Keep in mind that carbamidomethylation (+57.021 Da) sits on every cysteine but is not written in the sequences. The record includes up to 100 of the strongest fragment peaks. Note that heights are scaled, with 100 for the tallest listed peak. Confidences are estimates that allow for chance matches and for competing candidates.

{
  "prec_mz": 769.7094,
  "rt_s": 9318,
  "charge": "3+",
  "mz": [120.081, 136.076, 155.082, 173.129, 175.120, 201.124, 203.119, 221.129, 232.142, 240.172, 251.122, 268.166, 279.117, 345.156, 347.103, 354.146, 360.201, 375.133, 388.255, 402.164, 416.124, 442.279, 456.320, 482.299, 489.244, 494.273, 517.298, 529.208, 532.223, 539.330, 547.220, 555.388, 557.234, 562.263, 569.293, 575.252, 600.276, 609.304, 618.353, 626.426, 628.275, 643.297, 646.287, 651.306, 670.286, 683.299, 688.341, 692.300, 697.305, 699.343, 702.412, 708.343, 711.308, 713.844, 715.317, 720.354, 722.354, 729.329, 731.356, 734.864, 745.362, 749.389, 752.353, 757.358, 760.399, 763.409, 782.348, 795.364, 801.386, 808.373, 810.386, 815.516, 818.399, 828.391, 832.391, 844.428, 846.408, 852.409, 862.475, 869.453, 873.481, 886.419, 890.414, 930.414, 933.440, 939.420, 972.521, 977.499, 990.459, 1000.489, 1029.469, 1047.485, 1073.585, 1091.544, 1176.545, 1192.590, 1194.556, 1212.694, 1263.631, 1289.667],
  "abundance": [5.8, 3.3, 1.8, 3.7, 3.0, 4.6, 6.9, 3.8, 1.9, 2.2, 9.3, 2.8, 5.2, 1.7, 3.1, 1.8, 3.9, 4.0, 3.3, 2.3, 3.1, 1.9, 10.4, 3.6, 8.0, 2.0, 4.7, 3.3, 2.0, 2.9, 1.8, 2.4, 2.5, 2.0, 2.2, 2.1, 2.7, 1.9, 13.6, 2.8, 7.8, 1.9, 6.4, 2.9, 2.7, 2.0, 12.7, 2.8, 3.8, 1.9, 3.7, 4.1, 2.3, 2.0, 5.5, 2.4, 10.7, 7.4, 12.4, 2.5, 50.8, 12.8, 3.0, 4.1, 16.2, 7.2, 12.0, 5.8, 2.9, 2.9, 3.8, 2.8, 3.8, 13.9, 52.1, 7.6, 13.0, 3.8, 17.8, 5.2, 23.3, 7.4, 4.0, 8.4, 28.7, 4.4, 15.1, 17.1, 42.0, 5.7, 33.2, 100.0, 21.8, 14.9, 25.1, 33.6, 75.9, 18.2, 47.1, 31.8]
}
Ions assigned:
ion	m/z
y1+	175.120
y2+	232.142
y3+	360.201
y4+	489.244
y6+	688.341
y7+	745.362
y8+	832.391
y9+	933.440
y10+	990.459
y11+	1047.485
y12+	1194.556
y15++	731.356
b2+	201.124
b5+	575.252
b6+	646.287
b8+	846.408
b10+	1000.489
y5-NH3+	600.276
y11-H2O+	1029.469
y12-H2O+	1176.545
y15-H2O++	722.354
b6-H2O+	628.275
b7-H2O+	715.317
b8-H2O+	828.391
a2+	173.129
PG internal	155.082
LPG internal	268.166
CDA internal	347.103
VCD internal	375.133
F immonium	120.081
Top hit: TVVCDASLPGIFGGTSGAQEQGR (high)
Elemental formula: C96H155N29O35S
Calculated monoisotopic mass: 2306.0961 Da
Precursor error: +4.4 ppm
Matched intensity: 52%
Bonds covered: 16 of 22
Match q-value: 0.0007
Protein: Proliferation-associated protein 2G4, putative (BN1205_109470, B9QP72)
Neutral mass: 2306.106 Da
Residues whose order the peaks leave open: T1-V2, V3-D5, S7-L8, P9-G10, A18-Q19

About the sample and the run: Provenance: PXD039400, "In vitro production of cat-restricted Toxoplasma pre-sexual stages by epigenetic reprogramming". Species listed for the study: Homo sapiens and Toxoplasma gondii RH. Sample details: strain: RH AP2XII-1 mAID / AP2XI-2 mAID; material: infected human foreskin fibroblast cells; genotype: AP2XII-1 and AP2XI-2 conditional double knockdown (auxin-inducible degron); treatment: indole-3-acetic acid (AP2 depletion); time: 48 h; medium: DMEM with 10% fetal bovine serum. Digestion enzyme: trypsin. The data come from Q Exactive HF.